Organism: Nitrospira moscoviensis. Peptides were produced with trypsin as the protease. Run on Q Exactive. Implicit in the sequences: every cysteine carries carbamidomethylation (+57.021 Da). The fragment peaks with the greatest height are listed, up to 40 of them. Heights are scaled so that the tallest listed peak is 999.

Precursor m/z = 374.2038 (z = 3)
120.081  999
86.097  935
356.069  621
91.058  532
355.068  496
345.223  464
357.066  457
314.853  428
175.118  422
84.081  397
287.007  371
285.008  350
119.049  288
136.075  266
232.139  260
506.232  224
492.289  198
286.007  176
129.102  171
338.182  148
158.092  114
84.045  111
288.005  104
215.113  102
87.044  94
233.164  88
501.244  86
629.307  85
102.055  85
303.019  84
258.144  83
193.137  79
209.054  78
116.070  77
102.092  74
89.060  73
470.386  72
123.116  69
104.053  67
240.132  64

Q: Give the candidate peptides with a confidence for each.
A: KEEEIFLGR, 99%

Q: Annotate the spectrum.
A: 175.118 (y1 +R); 232.139 (y2 +G); 345.223 (y3 +L); 492.289 (y4 +F); 258.144 (b2 +KE); 629.307 (b5 +EEI); 158.092 (y1-NH3); 215.113 (y2-NH3); 240.132 (b2-H2O); 84.045 (immonium E-H2O); 84.081 (immonium K-NH3); 86.097 (immonium L/I); 102.055 (immonium E); 120.081 (immonium F)

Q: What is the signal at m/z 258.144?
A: Ion b2 is the peak at m/z 258.144: the first 2 residues (KE), charge 1+.

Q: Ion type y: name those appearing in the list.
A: y1, y2, y3 and y4.